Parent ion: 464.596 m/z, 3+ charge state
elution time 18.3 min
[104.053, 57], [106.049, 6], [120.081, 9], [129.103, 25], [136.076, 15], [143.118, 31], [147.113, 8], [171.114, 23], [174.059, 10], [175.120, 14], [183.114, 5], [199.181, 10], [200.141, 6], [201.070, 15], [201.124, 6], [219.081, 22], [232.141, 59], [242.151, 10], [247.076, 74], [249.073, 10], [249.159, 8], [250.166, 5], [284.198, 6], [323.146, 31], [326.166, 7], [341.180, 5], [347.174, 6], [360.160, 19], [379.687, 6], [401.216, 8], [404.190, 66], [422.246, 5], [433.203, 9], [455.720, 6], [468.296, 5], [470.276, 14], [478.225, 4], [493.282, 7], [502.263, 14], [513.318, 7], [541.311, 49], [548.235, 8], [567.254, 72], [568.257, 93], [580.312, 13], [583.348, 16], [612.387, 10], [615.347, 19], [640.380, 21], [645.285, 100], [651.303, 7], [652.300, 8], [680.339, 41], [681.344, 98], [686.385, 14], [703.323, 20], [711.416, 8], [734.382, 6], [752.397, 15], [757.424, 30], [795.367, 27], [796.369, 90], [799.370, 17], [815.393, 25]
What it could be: {"RLAEAVATSAFQK": 0.99}
Modifications: none | Chemical formula: C61H102N18O19 | Theoretical neutral mass: 1390.7569 Da | Bond coverage: 8 of 12 | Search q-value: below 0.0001 | Protein's organism: Nitratidesulfovibrio vulgaris | Observed mass: 1390.766 Da | Order not fixed by the main ion series: R1-E4, F11-Q12
Peak assignments: 541.311 -> b5; 129.103 -> y1-H2O; 640.380 -> b6; 752.397 -> y7; 470.276 -> b4; 580.312 -> y5; 612.387 -> a6; 120.081 -> F immonium; 711.416 -> b7; 147.113 -> y1; 513.318 -> a5; 493.282 -> y4; 734.382 -> y7-H2O; 341.180 -> y6^2; 422.246 -> y3
Likely co-fragmented peptide: MDLYGDGR (2+, m/z 463.71): 175.120 -> y1; 232.141 -> y2; 247.076 -> b2; 360.160 -> b3; 404.190 -> y4; 567.254 -> y5; 680.339 -> y6; 795.367 -> y7

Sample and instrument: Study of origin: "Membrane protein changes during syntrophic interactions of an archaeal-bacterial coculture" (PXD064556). Organisms in this study: Nitratidesulfovibrio vulgaris str. Hildenborough and Methanococcus maripaludis S2. Digestion enzyme: trypsin. Data were collected with HCD fragmentation on Orbitrap Exploris 480.